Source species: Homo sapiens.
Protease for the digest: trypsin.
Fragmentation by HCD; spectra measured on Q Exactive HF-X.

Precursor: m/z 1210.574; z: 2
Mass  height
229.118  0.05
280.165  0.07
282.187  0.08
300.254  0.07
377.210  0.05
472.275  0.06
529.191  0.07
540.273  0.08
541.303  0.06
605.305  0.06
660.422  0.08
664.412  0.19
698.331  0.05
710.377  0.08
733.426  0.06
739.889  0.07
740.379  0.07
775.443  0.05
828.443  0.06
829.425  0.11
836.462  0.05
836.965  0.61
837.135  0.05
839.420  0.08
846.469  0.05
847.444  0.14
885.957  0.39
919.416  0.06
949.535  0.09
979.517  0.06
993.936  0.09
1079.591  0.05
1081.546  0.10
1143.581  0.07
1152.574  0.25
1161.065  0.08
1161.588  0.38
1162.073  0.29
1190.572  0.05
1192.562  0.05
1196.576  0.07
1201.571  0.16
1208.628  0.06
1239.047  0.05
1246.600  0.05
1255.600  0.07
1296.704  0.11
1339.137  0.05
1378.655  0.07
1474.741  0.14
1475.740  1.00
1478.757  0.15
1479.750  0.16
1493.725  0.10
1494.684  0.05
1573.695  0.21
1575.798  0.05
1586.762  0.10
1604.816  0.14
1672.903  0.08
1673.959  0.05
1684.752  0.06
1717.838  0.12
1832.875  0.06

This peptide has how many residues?
Number of residues: 20.

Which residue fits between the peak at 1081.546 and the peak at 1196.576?
The observed gap, 115.030, agrees with the residue mass of aspartate (D), 115.027.

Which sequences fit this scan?
EK(+4.03)DLDLEPLS(+79.97)DLEEGLEETR(+6.02) - 0.99

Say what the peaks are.
282.187 [y2+], 540.273 [y4+], 710.377 [y6+], 839.420 [y7+], 1081.546 [y9+], 1196.576 [y10+], 1573.695 [y13+], 605.305 [b5+], 1475.740 [y13-H3PO4+], 1684.752 [y14-H2O+], 1832.875 [y16-H3PO4+], 472.275 [b4-H2O+], 829.425 [b7-H2O+], 1161.588 [parent-H3PO4++], 1201.571 [parent-H2O++]

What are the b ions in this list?
b5.

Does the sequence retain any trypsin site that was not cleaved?
It has none.